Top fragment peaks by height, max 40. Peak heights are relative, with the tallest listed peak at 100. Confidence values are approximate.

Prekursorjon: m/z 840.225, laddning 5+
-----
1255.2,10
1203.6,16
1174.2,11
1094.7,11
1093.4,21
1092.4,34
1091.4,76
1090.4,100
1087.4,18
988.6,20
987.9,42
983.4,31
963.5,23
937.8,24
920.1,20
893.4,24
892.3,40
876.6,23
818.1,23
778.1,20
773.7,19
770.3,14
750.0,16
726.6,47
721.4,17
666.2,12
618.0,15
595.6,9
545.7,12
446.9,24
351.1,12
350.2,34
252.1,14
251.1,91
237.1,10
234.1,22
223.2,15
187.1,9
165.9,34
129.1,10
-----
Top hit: IHVSDQEIQNAHASLDDNRLEELKHTLPTPESLGSFR (fairly confident)
Chemical formula: C180H286N54O62
Calculated monoisotopic mass: 4196.0887 Da
Backbone bonds with an ion: 8 of 36
Residues the ladder does not order: I1-H2, S4-D17, N18-K24, H25-T26, P28-T29, P30-E31, S32-R37
Peak identities: 1090.4 -> y_10, 251.1 -> b_2, 1091.4 -> y_10 iso1, 892.3 -> y_8, 350.2 -> b_3, 937.8 -> b_17++, 446.9 -> y_8++, 893.4 -> y_8 iso1, 721.4 -> y_13++, 1203.6 -> y_11, 223.2 -> a_2, 666.2 -> y_6, 545.7 -> y_10++

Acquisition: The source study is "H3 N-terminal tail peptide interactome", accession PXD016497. Species: Xenopus laevis. Sample details: material: egg extract; extract: biotinylated H3.3 N-terminal tail peptide pull-down, streptavidin beads. The digestion used trypsin. Fragmentation was carried out by HCD, with Orbitrap Fusion as the instrument. Expect fragment mass errors of up to 0.5 m/z.